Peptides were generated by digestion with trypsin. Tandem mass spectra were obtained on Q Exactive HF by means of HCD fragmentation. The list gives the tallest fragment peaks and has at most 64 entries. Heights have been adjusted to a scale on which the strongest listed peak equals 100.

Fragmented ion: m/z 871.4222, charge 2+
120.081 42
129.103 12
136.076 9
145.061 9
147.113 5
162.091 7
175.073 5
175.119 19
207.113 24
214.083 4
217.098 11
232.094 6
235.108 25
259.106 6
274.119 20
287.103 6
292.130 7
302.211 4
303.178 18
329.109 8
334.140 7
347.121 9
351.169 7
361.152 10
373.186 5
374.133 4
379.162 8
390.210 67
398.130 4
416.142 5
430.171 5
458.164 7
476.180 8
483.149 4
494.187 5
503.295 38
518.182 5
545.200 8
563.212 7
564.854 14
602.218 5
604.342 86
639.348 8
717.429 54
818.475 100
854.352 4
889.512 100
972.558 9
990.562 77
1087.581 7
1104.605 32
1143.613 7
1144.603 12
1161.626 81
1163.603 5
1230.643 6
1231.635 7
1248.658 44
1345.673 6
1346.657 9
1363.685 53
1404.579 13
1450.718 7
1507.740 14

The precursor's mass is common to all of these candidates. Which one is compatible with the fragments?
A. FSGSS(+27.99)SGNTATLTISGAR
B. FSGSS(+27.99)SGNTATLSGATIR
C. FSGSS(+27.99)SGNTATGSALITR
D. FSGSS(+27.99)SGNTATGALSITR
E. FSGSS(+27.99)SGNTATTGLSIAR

A (FSGSS(+27.99)SGNTATLTISGAR). Matched fragment ions of the b and y series: 19 for A, 16 for B, 15 for C, 15 for D and 15 for E.

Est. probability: 0.90
Assigned peaks: y1 (175.119); y3 (303.178); y4 (390.210); y5 (503.295); y6 (604.342); y7 (717.429); y8 (818.475); y9 (889.512); y10 (990.562); y11 (1104.605); y12 (1161.626); y13 (1248.658); y14 (1363.685); y15 (1450.718); y16 (1507.740); b2 (235.108); b3 (292.130); b4 (379.162); b5 (494.187); y4-NH3 (373.186); y10-H2O (972.558); y11-NH3 (1087.581); y12-H2O (1143.613); y12-NH3 (1144.603); y13-H2O (1230.643); y13-NH3 (1231.635); y14-H2O (1345.673); y14-NH3 (1346.657); b2-H2O (217.098); b3-H2O (274.119); b4-H2O (361.152); b5-H2O (476.180); b6-H2O (563.212); a2 (207.113); a4 (351.169); int(SG) (145.061); int(SGS-H2O) (214.083); int(SGS) (232.094); int(SGN) (259.106); int(SGSS(+27.99)) (347.121); int(S(+27.99)SGN) (374.133); imm F (120.081)